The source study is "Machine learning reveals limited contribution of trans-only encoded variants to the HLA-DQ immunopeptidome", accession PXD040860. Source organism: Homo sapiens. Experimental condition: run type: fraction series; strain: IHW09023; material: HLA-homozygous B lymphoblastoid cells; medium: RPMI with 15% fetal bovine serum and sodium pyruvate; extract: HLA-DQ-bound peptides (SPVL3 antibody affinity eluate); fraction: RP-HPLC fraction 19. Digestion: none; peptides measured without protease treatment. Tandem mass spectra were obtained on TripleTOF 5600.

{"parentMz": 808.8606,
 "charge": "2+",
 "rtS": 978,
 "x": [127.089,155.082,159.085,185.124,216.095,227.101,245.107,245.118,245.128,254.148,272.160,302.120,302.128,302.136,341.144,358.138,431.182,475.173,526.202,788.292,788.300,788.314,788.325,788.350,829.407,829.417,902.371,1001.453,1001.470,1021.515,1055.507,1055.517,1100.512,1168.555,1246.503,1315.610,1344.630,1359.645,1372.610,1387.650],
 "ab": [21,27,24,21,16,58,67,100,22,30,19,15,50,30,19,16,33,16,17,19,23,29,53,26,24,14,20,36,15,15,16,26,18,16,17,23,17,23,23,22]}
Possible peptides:
* ALSVSQENPEMEGPE - confident, 99%
Molecular formula: C66H105N17O28S
Precursor mass error: +1.9 ppm
Intensity explained: 52%
Protein's organism: Homo sapiens
Observed mass: 1615.707 Da
Fragment matches: y2 at 245.118, y2-H2O at 227.101, y4 at 431.182, y3 at 302.136, b3-H2O at 254.148, y7 at 788.314, int. GP at 155.082, b8 at 829.407, b13 at 1372.610, b12 at 1315.610, b2 at 185.124, int. GP-CO at 127.089, y8 at 902.371, b3 at 272.160, int. ENP at 341.144, y11 at 1246.503, a13 at 1344.630, b11-H2O at 1168.555, int. SQ at 216.095, b10 at 1055.507